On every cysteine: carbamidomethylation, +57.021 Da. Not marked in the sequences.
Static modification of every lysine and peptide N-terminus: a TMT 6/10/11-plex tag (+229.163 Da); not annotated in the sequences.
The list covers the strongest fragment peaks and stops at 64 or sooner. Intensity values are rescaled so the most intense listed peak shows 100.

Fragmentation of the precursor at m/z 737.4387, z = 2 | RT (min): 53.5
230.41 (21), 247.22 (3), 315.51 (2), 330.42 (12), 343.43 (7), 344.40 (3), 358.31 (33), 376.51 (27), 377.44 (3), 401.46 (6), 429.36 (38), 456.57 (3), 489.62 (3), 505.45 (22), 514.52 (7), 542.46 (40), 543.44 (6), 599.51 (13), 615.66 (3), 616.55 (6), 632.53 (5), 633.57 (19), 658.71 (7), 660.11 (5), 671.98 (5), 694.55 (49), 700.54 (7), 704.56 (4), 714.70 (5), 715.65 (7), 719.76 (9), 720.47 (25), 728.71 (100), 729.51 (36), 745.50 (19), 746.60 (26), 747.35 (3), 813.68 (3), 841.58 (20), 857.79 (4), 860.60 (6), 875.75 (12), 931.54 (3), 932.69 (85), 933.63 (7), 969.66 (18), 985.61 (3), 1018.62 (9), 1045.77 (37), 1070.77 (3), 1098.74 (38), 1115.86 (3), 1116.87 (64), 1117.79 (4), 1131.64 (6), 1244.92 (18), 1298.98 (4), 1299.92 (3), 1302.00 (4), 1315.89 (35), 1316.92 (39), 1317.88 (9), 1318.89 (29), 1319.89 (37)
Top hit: QALGELQEK
Confidence: almost certain
Competing matches: n/a
Modified residues: only the fixed ones
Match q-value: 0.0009
From protein: FAD synthase (Flad1, Q8R123)
Protein positions: 374-382
Taxon: Mus musculus
Neutral mass: 1472.863 Da
Order not fixed by the main ion series: none
Peak annotations: [(330.42, "a(1)"), (358.31, "b(1)"), (376.51, "y(1)"), (377.44, "y(1) M+1"), (401.46, "a(2)"), (429.36, "b(2)"), (505.45, "y(2)"), (514.52, "a(3)"), (542.46, "b(3)"), (543.44, "b(3) M+1"), (599.51, "b(4)"), (616.55, "y(3)-NH3"), (633.57, "y(3)"), (700.54, "a(5)"), (728.71, "prec-H2O(2+)"), (746.60, "y(4)"), (813.68, "a(6)"), (841.58, "b(6)"), (875.75, "y(5)"), (932.69, "y(6)"), (933.63, "y(6) M+1"), (969.66, "b(7)"), (1045.77, "y(7)"), (1070.77, "a(8)"), (1098.74, "b(8)"), (1116.87, "y(8)"), (1117.79, "y(8) M+1")]

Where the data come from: Organism(s): Mus musculus. Recorded for this sample: strain: Diversity Outbred; material: heart; mixed in run: 10 mice of ages 6, 12 and 18 months, both sexes. The protein sample was treated with trypsin for digestion. Fragmentation by CID; spectra measured on Orbitrap Fusion. The fragment scans are low resolution (about ±0.5 m/z).